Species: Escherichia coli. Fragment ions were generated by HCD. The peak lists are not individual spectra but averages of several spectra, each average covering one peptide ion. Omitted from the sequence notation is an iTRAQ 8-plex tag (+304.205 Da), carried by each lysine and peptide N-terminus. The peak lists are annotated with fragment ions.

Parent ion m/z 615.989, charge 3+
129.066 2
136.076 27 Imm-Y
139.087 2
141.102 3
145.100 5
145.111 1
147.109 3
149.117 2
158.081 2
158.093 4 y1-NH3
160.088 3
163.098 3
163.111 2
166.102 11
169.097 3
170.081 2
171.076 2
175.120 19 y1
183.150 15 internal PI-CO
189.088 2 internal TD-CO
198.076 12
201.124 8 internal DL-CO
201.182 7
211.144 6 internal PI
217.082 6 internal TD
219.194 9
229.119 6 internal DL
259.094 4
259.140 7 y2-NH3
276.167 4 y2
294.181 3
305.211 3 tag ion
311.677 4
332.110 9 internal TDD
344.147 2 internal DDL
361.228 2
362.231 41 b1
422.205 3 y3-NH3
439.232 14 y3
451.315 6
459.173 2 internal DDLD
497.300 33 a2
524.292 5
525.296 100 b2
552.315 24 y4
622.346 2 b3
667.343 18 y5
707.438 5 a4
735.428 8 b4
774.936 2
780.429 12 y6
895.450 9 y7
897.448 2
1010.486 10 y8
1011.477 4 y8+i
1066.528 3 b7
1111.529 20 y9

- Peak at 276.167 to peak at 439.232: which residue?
  The interval measures 163.065 and matches tyrosine (Y), residue mass 163.063.

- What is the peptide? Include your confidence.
  GYPITDDLDIYTR
Estimated probability: 99%

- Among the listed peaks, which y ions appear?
  y1, y2, y3, y4, y5, y6, y7, y8 and y9.

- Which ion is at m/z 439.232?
  m/z 439.232: y3, the last 3 residues (YTR), charge 1+.

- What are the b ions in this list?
  b1, b2, b3, b4 and b7.